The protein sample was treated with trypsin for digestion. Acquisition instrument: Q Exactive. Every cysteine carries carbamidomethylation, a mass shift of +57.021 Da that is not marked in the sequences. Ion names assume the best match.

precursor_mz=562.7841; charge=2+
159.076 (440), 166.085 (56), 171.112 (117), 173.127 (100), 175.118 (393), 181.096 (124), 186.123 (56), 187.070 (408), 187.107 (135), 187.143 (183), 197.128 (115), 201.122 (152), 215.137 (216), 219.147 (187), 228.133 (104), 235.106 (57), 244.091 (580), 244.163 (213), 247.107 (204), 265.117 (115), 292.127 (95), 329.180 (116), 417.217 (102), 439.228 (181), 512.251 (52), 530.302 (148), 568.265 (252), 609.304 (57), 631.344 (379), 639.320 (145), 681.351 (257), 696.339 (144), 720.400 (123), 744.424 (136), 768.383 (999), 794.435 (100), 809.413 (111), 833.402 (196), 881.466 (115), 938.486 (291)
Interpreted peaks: y1 +R 175.118, y3 +TY 439.228, y4 +Q[Deamidated] 568.265, y5 +L 681.351, y6 +S 768.383, y7 +L 881.466, y8 +G 938.486, b2 +DA 187.070, b3 +G 244.091, a2 159.076, int. GL 171.112, int. LS-CO 173.127, int. LS 201.122, int. TY-H2O 247.107, int. TY 265.117, int. AGLS 329.180
Candidates:
- DAGLSLQ[Deamidated]TYR | near certain, 99%
PTMs: deamidation on Q7
Formula: C48H77N13O18
Precursor error: +2.4 ppm
Intensity explained: 59%
Backbone bonds with an ion: 7 of 9